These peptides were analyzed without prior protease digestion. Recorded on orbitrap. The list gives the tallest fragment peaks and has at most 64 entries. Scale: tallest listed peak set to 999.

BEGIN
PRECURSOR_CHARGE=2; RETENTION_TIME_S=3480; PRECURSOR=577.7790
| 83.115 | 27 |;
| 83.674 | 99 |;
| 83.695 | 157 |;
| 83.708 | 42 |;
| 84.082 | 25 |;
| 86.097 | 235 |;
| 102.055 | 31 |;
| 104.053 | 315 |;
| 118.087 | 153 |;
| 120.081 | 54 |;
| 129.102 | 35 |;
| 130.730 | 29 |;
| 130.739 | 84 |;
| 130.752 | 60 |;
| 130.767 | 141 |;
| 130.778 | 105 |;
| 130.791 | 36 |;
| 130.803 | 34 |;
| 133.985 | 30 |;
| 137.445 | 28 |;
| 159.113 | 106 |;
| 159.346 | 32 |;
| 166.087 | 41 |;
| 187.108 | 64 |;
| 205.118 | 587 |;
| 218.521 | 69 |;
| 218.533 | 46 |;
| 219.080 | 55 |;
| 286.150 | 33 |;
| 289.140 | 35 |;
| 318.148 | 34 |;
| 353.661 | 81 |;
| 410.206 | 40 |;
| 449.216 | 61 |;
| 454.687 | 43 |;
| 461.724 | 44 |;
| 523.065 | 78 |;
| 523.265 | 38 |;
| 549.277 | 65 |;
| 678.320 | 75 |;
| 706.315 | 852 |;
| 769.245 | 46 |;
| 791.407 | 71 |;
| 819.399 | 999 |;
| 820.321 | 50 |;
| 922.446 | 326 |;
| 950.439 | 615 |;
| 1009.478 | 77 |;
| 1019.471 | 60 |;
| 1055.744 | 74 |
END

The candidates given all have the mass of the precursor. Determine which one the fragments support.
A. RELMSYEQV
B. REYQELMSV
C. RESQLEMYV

B fits best. b and y ions matched: 2 for A, 10 for B and 2 for C.

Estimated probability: 0.99
Identified fragments:
immonium L/I 86.10
immonium E 102.06
immonium M 104.05
y1 118.09
y2-H2O 187.11
y2 205.12
internal MS 219.08
b2 286.15
b4++ 289.14
y3-H2O 318.15
b5++ 353.66
b6++ 410.21
b3 449.22
a5 678.32
b5 706.32
a6 791.41
b6 819.40
a7 922.45
b7 950.44